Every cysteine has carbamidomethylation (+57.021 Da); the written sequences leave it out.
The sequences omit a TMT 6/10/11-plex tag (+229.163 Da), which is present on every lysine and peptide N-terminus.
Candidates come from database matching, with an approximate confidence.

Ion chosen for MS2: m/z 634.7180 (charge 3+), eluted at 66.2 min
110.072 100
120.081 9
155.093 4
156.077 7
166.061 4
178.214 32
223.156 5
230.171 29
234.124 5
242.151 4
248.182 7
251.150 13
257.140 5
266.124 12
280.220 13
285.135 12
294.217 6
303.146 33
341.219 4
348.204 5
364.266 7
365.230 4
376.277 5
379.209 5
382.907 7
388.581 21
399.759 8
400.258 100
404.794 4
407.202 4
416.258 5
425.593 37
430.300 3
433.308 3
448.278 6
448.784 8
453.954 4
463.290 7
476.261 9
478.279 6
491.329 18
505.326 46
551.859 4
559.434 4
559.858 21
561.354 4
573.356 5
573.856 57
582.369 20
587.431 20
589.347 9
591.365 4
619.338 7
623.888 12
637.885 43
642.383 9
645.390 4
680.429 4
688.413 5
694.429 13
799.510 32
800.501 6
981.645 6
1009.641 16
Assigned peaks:
303.146  y(2) +HF
587.431  b(1) +K
294.217  b(1)++
799.510  b(3) +PD
400.258  b(3)++
448.784  b(4)++ +P
1009.641  b(5) +L
505.326  b(5)++
573.856  b(6)++ +H
637.885  b(7)++ +Q
694.429  b(8)++ +L
800.501  b(10)++ +VL
285.135  y(2)-H2O
559.434  a(1)
981.645  a(5)
223.156  LH-CO internal
242.151  QL internal
251.150  LH internal
266.124  HQ internal
341.219  QLV internal
348.204  PLH internal
379.209  LHQ internal
476.261  PLHQ internal
478.279  HQLV internal
589.347  PLHQL internal
688.413  PLHQLV internal
110.072  immonium H
120.081  immonium F
230.171  whole tag
First choice: KPDPLHQLVLHF - 0.99
Precursor mass error: +1.5 ppm
Bonds covered: 8 of 11
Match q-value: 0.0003
Protein: Ryanodine receptor 1 (Ryr1, E9PZQ0)
Location: 3695-3706
Taxon: Mus musculus
Termini: one end was not made by the enzyme
Order not shown by the fragments: P2-D3, V9-L10, H11-F12

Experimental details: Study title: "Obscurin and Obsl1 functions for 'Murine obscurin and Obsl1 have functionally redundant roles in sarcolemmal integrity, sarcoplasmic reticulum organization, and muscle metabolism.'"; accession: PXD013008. The material is from Mus musculus. The sample: run type: fraction series; material: soleus muscle. Proteins were proteolysed with trypsin. For these measurements the instrument was LTQ Orbitrap Elite and fragmentation was done by HCD.